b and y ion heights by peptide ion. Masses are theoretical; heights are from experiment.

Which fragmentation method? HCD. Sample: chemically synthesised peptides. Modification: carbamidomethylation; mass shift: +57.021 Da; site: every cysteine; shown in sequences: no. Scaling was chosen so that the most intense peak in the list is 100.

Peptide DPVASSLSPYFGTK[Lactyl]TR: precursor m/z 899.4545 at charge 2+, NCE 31
175.119 | 38 y1
213.087 | 61 b2
276.167 | 17 y2
312.155 | 81 b3
383.193 | 90 b4
470.225 | 29 b5
476.283 | 3 y3
564.788 | 5 y9^2
577.330 | 8 y4
634.352 | 29 y5
670.341 | 30 b7
757.373 | 16 b8
761.875 | 1 b14^2
781.420 | 14 y6
854.425 | 1 b9
944.484 | 10 y7
1041.536 | 91 y8
1128.568 | 100 y9
1241.652 | 21 y10
1322.626 | 3 b13
1328.684 | 26 y11
1415.717 | 32 y12
1486.754 | 36 y13
1585.822 | 1 y14

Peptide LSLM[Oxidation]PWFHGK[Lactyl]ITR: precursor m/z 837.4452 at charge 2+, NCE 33
175.119 | 11 y1
201.123 | 9 b2
276.167 | 4 y2
314.207 | 10 b3
389.251 | 3 y3
392.227 | 3 y6^2
461.243 | 5 b4
465.761 | 2 y7^2
558.801 | 5 y8^2
589.367 | 2 y4
607.327 | 30 y9^2
646.388 | 23 y5
680.845 | 4 y10^2
780.903 | 3 y12^2
783.447 | 33 y6
930.516 | 30 y7
1116.595 | 11 y8
1213.648 | 100 y9
1360.683 | 3 y10

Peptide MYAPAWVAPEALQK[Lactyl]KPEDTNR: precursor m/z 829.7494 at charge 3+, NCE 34
175.119 | 19 y1
289.162 | 2 y2
295.111 | 43 b2
366.148 | 24 b3
366.170 | 2 y6^2
390.210 | 29 y3
463.201 | 3 b4
505.237 | 9 y4
530.275 | 2 y8^2
650.846 | 5 y10^2
686.365 | 10 y11^2
731.332 | 100 y6
750.886 | 4 y12^2
799.413 | 69 y13^2
834.931 | 57 y14^2
859.427 | 36 y7
884.465 | 28 y15^2
977.505 | 16 y16^2
1013.024 | 8 y17^2
1059.543 | 27 y8
1061.550 | 18 y18^2
1187.601 | 24 y9
1300.686 | 12 y10
1371.723 | 11 y11
1500.765 | 4 y12
1597.818 | 50 y13
1668.855 | 18 y14
1767.924 | 4 y15

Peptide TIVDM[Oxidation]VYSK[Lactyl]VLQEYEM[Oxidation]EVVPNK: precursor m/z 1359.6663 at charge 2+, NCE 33
147.113 | 5 y1
215.139 | 5 b2
261.156 | 13 y2
314.207 | 20 b3
358.208 | 100 y3
457.277 | 23 y4
733.384 | 9 b12^2

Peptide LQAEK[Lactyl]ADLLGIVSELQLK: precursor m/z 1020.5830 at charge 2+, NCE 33
147.113 | 48 y1
242.150 | 100 b2
260.197 | 29 y2
313.187 | 40 b3
388.255 | 15 y3
442.230 | 9 b4
501.340 | 29 y4
717.414 | 29 y6
816.483 | 23 y7
828.410 | 13 b7
986.588 | 47 y9
1099.672 | 23 y10
1212.756 | 14 y11
1327.783 | 23 y12
1398.820 | 15 y13

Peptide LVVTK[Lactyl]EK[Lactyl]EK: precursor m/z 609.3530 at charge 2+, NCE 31
147.113 | 51 y1
213.160 | 91 b2
276.155 | 3 y2
312.228 | 6 b3
403.219 | 9 y5^2
453.743 | 35 y6^2
476.271 | 13 y3
503.277 | 19 y7^2
605.314 | 24 y4
742.435 | 2 b6
805.430 | 27 y5
906.478 | 74 y6
1005.546 | 100 y7
1104.615 | 11 y8

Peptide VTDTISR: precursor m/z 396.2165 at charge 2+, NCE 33
175.119 | 100 y1
201.123 | 9 b2
262.151 | 33 y2
375.235 | 82 y3

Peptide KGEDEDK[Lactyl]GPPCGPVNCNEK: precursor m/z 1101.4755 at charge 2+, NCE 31
147.113 | 9 y1
186.124 | 2 b2
276.155 | 12 y2
315.166 | 9 b3
390.198 | 17 y3
430.193 | 31 b4
559.236 | 4 b5
671.783 | 10 b12^2
674.263 | 100 b6
826.865 | 9 b15^2
874.379 | 88 b7
917.415 | 21 y8
931.400 | 96 b8
1271.551 | 6 y11
1342.558 | 41 b12
1643.715 | 23 y14
1887.785 | 11 y16
1926.796 | 6 b17